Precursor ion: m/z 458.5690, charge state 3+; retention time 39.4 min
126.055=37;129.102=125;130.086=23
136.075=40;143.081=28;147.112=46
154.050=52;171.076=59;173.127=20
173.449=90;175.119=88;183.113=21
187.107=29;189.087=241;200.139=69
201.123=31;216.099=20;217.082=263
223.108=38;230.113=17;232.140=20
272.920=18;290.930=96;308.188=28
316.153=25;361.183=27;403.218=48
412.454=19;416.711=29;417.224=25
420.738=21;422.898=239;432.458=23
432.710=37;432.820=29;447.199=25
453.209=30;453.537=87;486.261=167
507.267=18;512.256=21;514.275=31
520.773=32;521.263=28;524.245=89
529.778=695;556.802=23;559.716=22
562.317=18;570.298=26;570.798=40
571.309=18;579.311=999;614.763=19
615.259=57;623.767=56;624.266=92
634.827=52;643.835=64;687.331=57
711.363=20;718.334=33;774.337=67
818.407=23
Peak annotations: 175.119 y1 +R, 486.261 y8++, 529.778 y9++ +S, 579.311 y10++ +V, 643.835 y11++ +E, 217.082 b2 +SE, 316.153 b3 +V, 520.773 y9-H2O++, 521.263 y9-NH3++, 570.798 y10-NH3++, 634.827 y11-H2O++, 189.087 a2, 187.107 internal-VS
Candidate: SEVSGGGRK[+58.0055]PWR
Probability: 35%
Other contenders: none found
Observed mass: 1372.685 Da

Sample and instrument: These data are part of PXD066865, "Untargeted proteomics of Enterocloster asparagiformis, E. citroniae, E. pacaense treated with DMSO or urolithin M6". The sample: material: cell lysate; treatment: vehicle (DMSO); time: 4 h. The proteins underwent trypsin digestion. The mass spectrometer was Orbitrap Fusion.